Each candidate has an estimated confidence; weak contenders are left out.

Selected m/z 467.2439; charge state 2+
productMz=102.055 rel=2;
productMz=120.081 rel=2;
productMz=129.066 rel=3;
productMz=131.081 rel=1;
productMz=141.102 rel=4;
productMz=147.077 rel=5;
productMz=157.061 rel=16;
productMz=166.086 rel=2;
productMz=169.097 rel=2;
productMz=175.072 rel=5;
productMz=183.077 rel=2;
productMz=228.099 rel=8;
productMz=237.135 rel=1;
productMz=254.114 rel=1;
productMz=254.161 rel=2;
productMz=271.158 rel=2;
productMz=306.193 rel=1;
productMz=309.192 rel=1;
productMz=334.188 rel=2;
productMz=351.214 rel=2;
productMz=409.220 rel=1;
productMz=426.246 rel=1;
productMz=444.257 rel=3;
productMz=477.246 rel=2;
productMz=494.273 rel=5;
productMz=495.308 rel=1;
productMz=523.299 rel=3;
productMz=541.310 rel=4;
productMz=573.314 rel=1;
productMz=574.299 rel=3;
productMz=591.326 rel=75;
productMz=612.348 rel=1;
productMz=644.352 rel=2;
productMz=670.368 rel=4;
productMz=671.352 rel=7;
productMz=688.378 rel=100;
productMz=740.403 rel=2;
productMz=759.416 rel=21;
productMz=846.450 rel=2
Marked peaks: y_1 at 166.086; y_4 at 494.273; y_5 at 591.326; y_6 at 688.378; y_7 at 759.416; y_8 at 846.450; b_2 at 175.072; y_4-NH3 at 477.246; y_5-H2O at 573.314; y_5-NH3 at 574.299; y_6-H2O at 670.368; y_6-NH3 at 671.352; b_2-H2O at 157.061; b_3-H2O at 228.099; a_2 at 147.077; AP-CO internal at 141.102; AP internal at 169.097; PR internal at 254.161; PPR internal at 351.214; PRTA internal at 426.246; PPRTA internal at 523.299; immonium F at 120.081
Proposed peptide: SSAPPRTAF
Conf.: firm, 98%
Precursor error: +1.8 ppm
Share of listed intensity explained: 90%
Bonds covered: 6 of 8
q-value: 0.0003
Protein: Erythroid differentiation-related factor 1 (EDRF1, Q3B7T1)
Species: Homo sapiens
Neutral mass: 932.473 Da
Stretches of unproven order: R6-A8

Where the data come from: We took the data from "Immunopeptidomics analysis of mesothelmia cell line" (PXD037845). Taxon: Homo sapiens. The peptides went into the measurement without being digested by a protease. Acquired on Orbitrap Fusion.